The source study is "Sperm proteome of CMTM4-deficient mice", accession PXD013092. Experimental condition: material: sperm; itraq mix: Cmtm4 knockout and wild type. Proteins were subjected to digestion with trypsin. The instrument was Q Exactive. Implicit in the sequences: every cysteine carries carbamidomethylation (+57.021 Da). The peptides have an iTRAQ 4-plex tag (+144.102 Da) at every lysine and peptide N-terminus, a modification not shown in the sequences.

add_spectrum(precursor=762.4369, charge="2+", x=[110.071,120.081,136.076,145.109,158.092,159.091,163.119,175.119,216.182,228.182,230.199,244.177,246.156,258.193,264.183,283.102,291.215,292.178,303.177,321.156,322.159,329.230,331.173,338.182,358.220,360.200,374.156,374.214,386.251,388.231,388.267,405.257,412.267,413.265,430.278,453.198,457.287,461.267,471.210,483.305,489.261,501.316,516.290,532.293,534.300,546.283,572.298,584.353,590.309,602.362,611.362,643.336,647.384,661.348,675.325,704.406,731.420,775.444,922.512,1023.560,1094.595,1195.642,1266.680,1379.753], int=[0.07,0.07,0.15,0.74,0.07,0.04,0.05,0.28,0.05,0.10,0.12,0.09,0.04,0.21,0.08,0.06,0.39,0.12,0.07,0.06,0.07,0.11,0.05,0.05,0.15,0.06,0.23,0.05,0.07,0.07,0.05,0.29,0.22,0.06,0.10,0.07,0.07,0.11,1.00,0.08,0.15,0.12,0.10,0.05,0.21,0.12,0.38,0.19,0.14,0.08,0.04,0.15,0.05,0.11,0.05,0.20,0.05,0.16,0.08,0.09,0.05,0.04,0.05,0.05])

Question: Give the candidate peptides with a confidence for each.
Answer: LATATFAGIENK (99%)

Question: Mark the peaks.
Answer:
- imm. F, 120.081
- intact tag, 145.109
- a1, 230.199
- b1, 258.193
- y1, 291.215
- b2, 329.230
- y2, 405.257
- b3-H2O, 412.267
- b3, 430.278
- b4-H2O, 483.305
- b4, 501.316
- y3-H2O, 516.290
- y3, 534.300
- b5-H2O, 584.353
- b5, 602.362
- y4, 647.384
- y5, 704.406
- b6-H2O, 731.420
- y6, 775.444
- y7, 922.512
- y8, 1023.560
- y9, 1094.595
- y10, 1195.642
- y11, 1266.680

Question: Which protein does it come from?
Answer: Electrogenic aspartate/glutamate antiporter SLC25A12, mitochondrial (Slc25a12, Q8BH59), residues 641 to 652.

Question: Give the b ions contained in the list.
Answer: b1, b2, b3, b4 and b5.

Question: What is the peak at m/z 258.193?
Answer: mz=258.193; ion=b1; description=the first residue (L), charge 1+

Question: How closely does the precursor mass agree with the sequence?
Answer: Against the calculated m/z of 762.4372, the error is -0.4 ppm.